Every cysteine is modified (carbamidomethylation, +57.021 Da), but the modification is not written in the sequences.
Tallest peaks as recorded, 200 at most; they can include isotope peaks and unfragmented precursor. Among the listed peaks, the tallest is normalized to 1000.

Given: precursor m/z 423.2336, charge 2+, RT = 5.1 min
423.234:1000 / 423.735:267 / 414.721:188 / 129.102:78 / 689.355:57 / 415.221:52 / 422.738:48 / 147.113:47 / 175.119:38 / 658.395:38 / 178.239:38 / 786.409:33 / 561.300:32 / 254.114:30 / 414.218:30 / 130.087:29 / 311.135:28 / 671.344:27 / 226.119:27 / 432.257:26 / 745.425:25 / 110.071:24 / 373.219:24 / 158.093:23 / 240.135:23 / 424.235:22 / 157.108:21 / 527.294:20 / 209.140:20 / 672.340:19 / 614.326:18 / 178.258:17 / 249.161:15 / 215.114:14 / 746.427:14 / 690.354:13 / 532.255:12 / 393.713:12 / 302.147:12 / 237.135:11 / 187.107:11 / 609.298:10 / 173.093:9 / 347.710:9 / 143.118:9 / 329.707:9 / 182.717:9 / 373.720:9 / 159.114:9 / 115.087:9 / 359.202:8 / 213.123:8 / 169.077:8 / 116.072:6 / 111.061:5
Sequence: RQEISGR - 0.99
Molecular formula: C33H60N14O12
Calculated mass: 844.4515 Da
Share of listed intensity explained: 70%
Backbone bonds with an ion: 6 of 6
Precursor neutral mass: 844.453 Da
Stretches of unproven order: none
Fragment annotation:
157.11,y1-H2O
158.09,y1-NH3
175.12,y1
215.11,y2-NH3
302.15,y3-NH3
414.72,prec-NH3^2
415.22,prec-NH3^2 iso1
423.23,prec^2
423.74,prec^2 iso1
424.24,prec^2 iso2
432.26,y4
527.29,b4
561.30,y5
614.33,b5
671.34,b6
689.36,y6
690.35,y6 iso1

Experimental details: Sample organism: Moorella thermoacetica ATCC 39073. Conditions of this sample: strain: ATCC 39073. Proteins were digested with trypsin. Spectra were acquired by HCD fragmentation; the instrument was Orbitrap Fusion Lumos.